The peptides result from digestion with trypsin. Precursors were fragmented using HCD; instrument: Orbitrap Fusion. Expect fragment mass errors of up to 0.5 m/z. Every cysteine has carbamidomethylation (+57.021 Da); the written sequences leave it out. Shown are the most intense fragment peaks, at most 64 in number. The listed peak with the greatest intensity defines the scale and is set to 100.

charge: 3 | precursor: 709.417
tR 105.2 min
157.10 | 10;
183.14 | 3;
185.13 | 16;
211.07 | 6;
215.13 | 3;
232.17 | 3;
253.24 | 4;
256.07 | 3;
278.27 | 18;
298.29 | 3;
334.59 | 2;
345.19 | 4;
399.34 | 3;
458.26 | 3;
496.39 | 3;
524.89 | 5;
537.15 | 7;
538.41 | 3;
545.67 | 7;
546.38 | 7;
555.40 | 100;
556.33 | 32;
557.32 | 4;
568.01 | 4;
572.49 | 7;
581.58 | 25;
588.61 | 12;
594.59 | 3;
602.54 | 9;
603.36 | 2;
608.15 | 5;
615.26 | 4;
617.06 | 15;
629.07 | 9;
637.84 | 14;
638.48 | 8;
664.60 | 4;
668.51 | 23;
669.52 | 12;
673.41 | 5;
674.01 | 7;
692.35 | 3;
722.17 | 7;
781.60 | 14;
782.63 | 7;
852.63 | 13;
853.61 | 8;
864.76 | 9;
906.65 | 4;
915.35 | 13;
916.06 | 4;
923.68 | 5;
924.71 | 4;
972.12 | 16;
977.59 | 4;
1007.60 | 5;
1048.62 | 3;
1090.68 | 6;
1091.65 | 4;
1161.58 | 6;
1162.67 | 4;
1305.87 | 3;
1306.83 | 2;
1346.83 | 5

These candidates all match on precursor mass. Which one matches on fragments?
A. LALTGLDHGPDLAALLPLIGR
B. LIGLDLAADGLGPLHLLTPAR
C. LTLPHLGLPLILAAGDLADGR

Selected: A, LALTGLDHGPDLAALLPLIGR.

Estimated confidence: 0.99
Identified fragments:
- y2, 232.17
- y3, 345.19
- y4, 458.26
- y5, 555.40
- y5²⁺, 278.27
- y6, 668.51
- y7, 781.60
- y8, 852.63
- y9, 923.68
- y13, 1305.87
- y14²⁺, 722.17
- y17²⁺, 864.76
- y18²⁺, 915.35
- b2, 185.13
- b3, 298.29
- b4, 399.34
- b11, 1090.68
- b12²⁺, 602.54
- b13²⁺, 637.84
- b14²⁺, 673.41
- y2-NH3, 215.13
- y5-NH3, 538.41
- b13-H2O²⁺, 629.07
- a2 or y1-H2O, 157.10
- y5 13C, 556.33
- y6 13C, 669.52
- y7 13C, 782.63
- y8 13C, 853.61
- b11 13C, 1091.65
- y13 13C, 1306.83